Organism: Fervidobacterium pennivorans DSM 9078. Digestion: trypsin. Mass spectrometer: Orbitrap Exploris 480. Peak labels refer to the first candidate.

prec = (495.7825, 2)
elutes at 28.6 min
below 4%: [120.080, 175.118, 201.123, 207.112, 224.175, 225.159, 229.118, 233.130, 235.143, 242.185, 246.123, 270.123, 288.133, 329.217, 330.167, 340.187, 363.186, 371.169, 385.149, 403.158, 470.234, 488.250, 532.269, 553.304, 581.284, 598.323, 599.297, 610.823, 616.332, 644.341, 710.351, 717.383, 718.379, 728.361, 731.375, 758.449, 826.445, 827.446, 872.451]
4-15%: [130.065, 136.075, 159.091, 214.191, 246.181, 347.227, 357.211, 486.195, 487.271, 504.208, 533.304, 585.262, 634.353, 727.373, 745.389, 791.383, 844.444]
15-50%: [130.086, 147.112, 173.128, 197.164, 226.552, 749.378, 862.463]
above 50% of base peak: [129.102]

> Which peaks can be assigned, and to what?
147.112 y1; 246.181 y2; 347.227 y3; 533.304 y4; 634.353 y5; 749.378 y6; 862.463 y7; 242.185 b2; 357.211 b3; 644.341 b5; 745.389 b6; 844.444 b7; 129.102 y1-H2O; 130.086 y1-NH3; 731.375 y6-H2O; 224.175 b2-H2O; 225.159 b2-NH3; 340.187 b3-NH3; 727.373 b6-H2O; 728.361 b6-NH3; 826.445 b7-H2O; 214.191 a2; 329.217 a3; 487.271 p-NH3++; 173.128 int TV-CO; 201.123 int TV; 229.118 int ID; 270.123 int TW-H2O; 288.133 int TW; 330.167 int IDT; 385.149 int DTW-H2O; 403.158 int DTW; 488.250 int TWTV; 504.208 int DTWT; 159.091 imm. W

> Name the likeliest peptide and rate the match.
KIDTWTVK
Reliability: confident, 99%
Not ruled out: none found

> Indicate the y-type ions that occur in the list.
y1, y2, y3, y4, y5, y6 and y7.

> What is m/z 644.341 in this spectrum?
Peak at m/z 644.341, assigned b5: the first 5 residues (KIDTW), charge 1+.

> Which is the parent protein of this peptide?
ABC-type dipeptide transport system, periplasmic component (Ferpe_1462, H9UDD8), residues 135 to 142.

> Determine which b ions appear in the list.
b2, b3, b5, b6 and b7.